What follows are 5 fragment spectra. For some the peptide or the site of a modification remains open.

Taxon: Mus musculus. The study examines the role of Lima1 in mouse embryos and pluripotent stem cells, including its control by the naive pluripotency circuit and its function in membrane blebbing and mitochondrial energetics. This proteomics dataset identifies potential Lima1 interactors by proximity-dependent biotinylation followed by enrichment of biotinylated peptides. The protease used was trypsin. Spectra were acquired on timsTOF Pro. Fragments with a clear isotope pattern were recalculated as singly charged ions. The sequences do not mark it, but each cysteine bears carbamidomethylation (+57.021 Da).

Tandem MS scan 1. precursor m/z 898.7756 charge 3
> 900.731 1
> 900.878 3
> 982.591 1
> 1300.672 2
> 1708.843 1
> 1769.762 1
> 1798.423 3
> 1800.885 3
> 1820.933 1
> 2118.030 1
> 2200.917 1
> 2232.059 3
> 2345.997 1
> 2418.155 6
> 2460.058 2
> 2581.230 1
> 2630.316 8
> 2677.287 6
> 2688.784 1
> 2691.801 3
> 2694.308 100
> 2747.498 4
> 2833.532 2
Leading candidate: LYSVNCHLNM(+15.99)ETSDFLGGLRPVR
Estimated confidence: 60%
Assigned peaks: 2694.308: prec; 2418.155: y(21); 2232.059: y(19); 2581.230: y(22); 1820.933: y(16); 2118.030: y(18)

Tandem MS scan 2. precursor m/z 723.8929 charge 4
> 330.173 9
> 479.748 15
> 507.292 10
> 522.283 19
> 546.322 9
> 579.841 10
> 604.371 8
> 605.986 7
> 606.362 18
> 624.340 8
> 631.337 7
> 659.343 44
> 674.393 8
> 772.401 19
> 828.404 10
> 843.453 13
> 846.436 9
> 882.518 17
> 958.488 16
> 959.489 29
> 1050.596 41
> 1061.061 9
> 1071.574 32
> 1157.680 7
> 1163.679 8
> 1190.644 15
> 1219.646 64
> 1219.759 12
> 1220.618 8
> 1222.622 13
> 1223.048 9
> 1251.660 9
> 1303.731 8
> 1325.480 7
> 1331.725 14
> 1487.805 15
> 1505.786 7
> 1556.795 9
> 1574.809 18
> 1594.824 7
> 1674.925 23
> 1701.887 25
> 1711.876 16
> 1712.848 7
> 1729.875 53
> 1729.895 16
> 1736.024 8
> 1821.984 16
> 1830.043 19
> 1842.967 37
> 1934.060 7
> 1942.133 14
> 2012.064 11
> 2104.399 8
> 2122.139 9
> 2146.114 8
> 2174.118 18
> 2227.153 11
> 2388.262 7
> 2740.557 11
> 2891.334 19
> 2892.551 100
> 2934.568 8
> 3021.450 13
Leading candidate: ARFFHLADLFLSSSHLPAYLVAAFAK
Estimated confidence: 99%
Assigned peaks: 2892.551: prec; 1729.875: b(15); 659.343: b(5); 1050.596: y(10); 1842.967: b(16); 1071.574: b(9); 1701.887: a(15); 1674.925: y(16); 522.283: b(4); 606.362: y(6); 1574.809: b(14)-18; 2174.118: b(19); 882.518: y(8); 1821.984: y(17); 1711.876: b(15)-18; 958.488: b(8); 479.748: b(8)(2+); 1331.725: b(11); 843.453: b(7); 507.292: y(5); 330.173: b(5)(2+); 1061.061: y(20)(2+); 1303.731: a(11); 2146.114: a(19); 1163.679: y(11); 1712.848: b(15)-17; 1505.786: b(13)

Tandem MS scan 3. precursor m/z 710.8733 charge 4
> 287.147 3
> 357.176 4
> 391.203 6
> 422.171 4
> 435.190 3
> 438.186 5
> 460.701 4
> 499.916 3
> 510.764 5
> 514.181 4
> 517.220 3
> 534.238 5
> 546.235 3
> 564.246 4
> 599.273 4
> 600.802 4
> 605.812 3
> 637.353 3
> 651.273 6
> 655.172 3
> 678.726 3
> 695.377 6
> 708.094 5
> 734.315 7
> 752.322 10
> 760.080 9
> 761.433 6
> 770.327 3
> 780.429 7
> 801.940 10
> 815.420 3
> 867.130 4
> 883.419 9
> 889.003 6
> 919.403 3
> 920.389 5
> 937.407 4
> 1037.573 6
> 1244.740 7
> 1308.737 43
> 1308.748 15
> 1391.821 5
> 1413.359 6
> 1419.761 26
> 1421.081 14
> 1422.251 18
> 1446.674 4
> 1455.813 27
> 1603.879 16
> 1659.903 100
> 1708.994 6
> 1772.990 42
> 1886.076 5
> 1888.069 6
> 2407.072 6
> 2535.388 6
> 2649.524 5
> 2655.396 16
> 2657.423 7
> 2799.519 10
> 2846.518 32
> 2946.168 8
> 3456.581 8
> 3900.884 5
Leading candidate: ANPYSSFSTLLGFFPSIIHRITPM(+15.99)K
Estimated confidence: 90%
Assigned peaks: 1659.903: y(14); 1772.990: y(15); 1455.813: y(12); 2655.396: y(23); 1308.748: y(11); 801.940: y(13)(2+); 1244.740: y(11)-64; 391.203: y(3); 1037.573: y(18)(2+); 1708.994: y(15)-64; 761.433: y(6); 1391.821: y(12)-64; 1886.076: y(16); 937.407: b(9)-18; 435.190: internal PYSS

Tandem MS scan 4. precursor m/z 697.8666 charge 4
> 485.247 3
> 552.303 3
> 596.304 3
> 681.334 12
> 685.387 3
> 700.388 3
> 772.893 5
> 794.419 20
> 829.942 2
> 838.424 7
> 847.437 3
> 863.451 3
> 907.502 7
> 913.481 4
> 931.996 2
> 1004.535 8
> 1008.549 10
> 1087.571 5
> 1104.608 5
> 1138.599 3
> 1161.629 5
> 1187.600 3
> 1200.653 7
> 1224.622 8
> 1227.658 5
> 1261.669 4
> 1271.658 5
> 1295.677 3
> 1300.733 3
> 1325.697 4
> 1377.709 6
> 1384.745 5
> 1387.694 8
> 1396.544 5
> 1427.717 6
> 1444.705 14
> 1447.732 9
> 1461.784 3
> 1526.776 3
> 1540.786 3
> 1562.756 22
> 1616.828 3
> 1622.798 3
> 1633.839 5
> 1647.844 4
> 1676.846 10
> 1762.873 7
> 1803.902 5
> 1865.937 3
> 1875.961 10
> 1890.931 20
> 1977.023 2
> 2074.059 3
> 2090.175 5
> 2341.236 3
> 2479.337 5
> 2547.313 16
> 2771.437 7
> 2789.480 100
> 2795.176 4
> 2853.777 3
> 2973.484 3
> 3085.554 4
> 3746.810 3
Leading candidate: QLPAHKFYFLVGYSETLLSHFYK
Estimated confidence: 90%
Assigned peaks: 794.419: y(6); 2547.313: y(21); 1444.705: y(12); 681.334: y(5); 1008.549: y(8); 1387.694: y(11); 1224.622: y(10); 907.502: y(7); 1227.658: b(10)-18; 1384.745: b(12)-17; 1633.839: b(14)-18; 485.247: internal LSHF; 1977.023: b(17)-18

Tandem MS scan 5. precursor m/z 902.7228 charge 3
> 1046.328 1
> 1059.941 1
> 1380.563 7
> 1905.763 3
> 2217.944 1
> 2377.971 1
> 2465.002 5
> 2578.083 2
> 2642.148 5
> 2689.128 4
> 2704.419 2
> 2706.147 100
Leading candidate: GAISCVNVHICDSPFHCTM(+15.99)EEAR
Estimated confidence: 90%
Assigned peaks: 2706.147: prec; 1380.563: y(11); 2465.002: y(20); 1905.763: y(15); 2578.083: y(21); 2217.944: y(18); 1059.941: y(17)(2+); 2377.971: y(19)